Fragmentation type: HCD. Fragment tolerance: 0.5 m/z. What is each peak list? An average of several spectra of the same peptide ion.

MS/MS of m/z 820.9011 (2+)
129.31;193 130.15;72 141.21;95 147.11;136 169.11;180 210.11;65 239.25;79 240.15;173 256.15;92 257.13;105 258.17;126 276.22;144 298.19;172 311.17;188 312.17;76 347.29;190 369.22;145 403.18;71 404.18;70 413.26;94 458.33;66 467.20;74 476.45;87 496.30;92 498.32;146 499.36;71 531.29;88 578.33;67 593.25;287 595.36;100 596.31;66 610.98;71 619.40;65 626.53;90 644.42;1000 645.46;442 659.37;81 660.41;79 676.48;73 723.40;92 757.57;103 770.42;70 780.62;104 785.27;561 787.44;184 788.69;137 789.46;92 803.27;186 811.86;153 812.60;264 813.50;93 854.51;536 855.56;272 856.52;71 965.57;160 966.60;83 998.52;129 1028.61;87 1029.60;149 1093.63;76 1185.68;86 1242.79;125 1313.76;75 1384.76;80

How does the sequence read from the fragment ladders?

With a charge of 2+, the precursor at m/z 820.9011 amounts to 1639.788 Da as a neutral molecule.

Reading from the C-terminal end, the y series starts at water plus a proton (19.018):
y1 147.11: +128.09 = K/Q
y2 276.22: +129.11 = E
y3 347.29: +71.07 = A
y ion 644.42: +297.13 = a stretch that the mass alone does not identify
y ion 757.57: +113.15 = L/I
y ion 854.51: +96.94 = P
MH+ exceeds the last y ion by 786.28, corresponding to a stretch that the mass alone does not identify

The b series goes from the N-terminus, and its starting value is a proton (1.007):
b2 169.11: +168.10 = a mass that would fit A + P
b3 256.15: +87.04 = S
b4 403.18: +147.03 = tentatively F, or M(+15.99)
b5 531.29: +128.11 = K/Q
b6 659.37: +128.08 = K/Q
b7 787.44: +128.07 = K/Q

These singly charged ions give only part of the sequence: (168.10 Da)S(147.03 Da)(K/Q)(K/Q)(K/Q)PL(297.13 Da)AE(K/Q). L stands for leucine or isoleucine, which have the same mass.

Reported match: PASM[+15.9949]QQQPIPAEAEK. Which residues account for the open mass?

PA weighs 168.090, for the gap of 168.10.
M[+15.9949] weighs 147.035, for the gap of 147.03.
PAE weighs 297.132, for the gap of 297.13.
The peptide's calculated mass is 1639.788 Da.

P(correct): 99%
Interpreted peaks: a2 141.21, y1 147.11, b2 169.11, b3-17 239.25, b3 256.15, y2-18 258.17, y2 276.22, y3 347.29, b4 403.18, y4-18 458.33, b5 531.29, y11-18(2+) 610.98, y6 644.42, y6 iso1 645.46, b6 659.37, y7 757.57, b7-17 770.42, b7 787.44, parent-18(2+) 811.86, y8 854.51, y8 iso1 855.56, y9-17 965.57, y9-17 iso1 966.60, y10-17 1093.63